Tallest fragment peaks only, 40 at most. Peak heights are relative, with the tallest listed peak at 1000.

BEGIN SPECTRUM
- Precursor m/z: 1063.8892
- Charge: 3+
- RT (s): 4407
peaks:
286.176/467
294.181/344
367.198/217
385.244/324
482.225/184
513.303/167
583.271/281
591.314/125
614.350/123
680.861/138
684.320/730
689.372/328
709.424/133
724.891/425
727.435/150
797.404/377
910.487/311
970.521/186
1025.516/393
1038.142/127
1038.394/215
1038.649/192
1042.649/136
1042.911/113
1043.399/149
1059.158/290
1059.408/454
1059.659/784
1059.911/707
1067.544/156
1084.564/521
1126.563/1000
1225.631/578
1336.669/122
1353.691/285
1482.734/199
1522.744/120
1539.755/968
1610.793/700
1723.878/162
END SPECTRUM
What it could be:
1. TALVQTLNENPLTAIAGEQVTDLLTTDGYK	0.99
Precursor error: +0.2 ppm
Explained intensity: 65%
Bond coverage: 21 of 29
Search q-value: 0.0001
Organism: Synechocystis sp.
Observed mass: 3188.646 Da
Stretches of unproven order: T1-L3, N8-E9, P11-A14, G28-K30
Annotation:
286.176	b3
367.198	y3
385.244	b4
482.225	y4
513.303	b5
583.271	y5
614.350	b6
684.320	y6
709.424	b7-H2O
727.435	b7
797.404	y7
910.487	y8
970.521	b9
1025.516	y9
1067.544	b10-NH3
1084.564	b10
1126.563	y10
1225.631	y11
1336.669	y12-NH3
1353.691	y12
1482.734	y13
1539.755	y14
1610.793	y15
1723.878	y16

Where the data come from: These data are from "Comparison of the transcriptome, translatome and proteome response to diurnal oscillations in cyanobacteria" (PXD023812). Biological source: Synechocystis sp. PCC 6803 substr. GT-I. The sample: strain: PCC 6803 substrain GT-I; material: cells; medium: BG-11; setting: turbidostat photobioreactor, artificial day-night light regime, 7% CO2. Proteolysis was carried out with trypsin. Instrument: Q Exactive HF (fragmentation by HCD).